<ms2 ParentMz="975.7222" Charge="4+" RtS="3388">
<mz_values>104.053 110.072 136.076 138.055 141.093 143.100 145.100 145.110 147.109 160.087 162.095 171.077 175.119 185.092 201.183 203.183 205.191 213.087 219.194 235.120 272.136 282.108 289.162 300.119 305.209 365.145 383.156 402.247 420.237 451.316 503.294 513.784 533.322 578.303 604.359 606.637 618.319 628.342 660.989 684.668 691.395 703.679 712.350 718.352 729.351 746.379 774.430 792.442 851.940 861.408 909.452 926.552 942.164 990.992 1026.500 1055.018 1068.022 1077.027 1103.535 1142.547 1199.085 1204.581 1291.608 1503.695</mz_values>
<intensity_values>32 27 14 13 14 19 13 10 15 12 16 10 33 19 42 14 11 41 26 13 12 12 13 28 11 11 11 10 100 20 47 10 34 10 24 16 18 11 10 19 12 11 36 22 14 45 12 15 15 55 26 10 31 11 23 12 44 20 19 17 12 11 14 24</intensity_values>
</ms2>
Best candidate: (+304.21)-DIASTPHELYRN(+0.98)DYATMLPDSTEIDQDTINR
Certainty: fairly high, 95%
Modified residues: an iTRAQ 8-plex tag on the N-terminus and deamidation on N12
Elemental formula: C159[13C]7H259N44[15N]O61S
Precursor error: +3.2 ppm
Matched intensity: 71%
Bond coverage: 24 of 30
Protein: Collagen alpha-2(VI) chain (COL6A2, P12110)
Taxon: Homo sapiens
Precursor neutral mass: 3898.860 Da
Stretches of unproven order: P6-H7, L9-N12, P19-D20, E23-I24
Ions assigned: [(420.237, "b1"), (861.408, "y7"), (503.294, "y4"), (746.379, "y6"), (1068.022, "b16-H2O^2"), (213.087, "int. PD"), (533.322, "b2"), (175.119, "y1"), (104.053, "imm(M)"), (300.119, "int. PDS"), (110.072, "imm(H)"), (909.452, "b13^2"), (1503.695, "y13"), (604.359, "b3"), (1026.500, "b15^2"), (718.352, "b16^3"), (1077.027, "b16^2"), (684.668, "b15^3"), (1103.535, "y9"), (185.092, "int. PD-CO"), (618.319, "y5"), (1142.547, "b17^2"), (606.637, "b13^3"), (792.442, "b5"), (851.940, "b12^2"), (136.076, "imm(Y)"), (1291.608, "y11"), (729.351, "y6-NH3"), (289.162, "y2"), (235.120, "int. PH"), (774.430, "b5-H2O"), (282.108, "int. PDS-H2O"), (272.136, "y2-NH3"), (1199.085, "b18^2"), (691.395, "b4"), (990.992, "b14^2"), (1204.581, "y10"), (513.784, "b7^2"), (578.303, "b8^2"), (660.989, "b14^3"), (402.247, "y3")]

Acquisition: The sample was prepared from Homo sapiens. The study looks for proteins that differ in uterosacral ligament connective tissue between women with pelvic organ prolapse and control women. Tissue from four prolapse patients and four controls was labelled with iTRAQ, and the labelled samples were pooled and analysed together; candidates were checked by western blot. Conditions of this sample: material: uterosacral ligament connective tissue. Digestion was done with trypsin. Spectrometer: Q Exactive.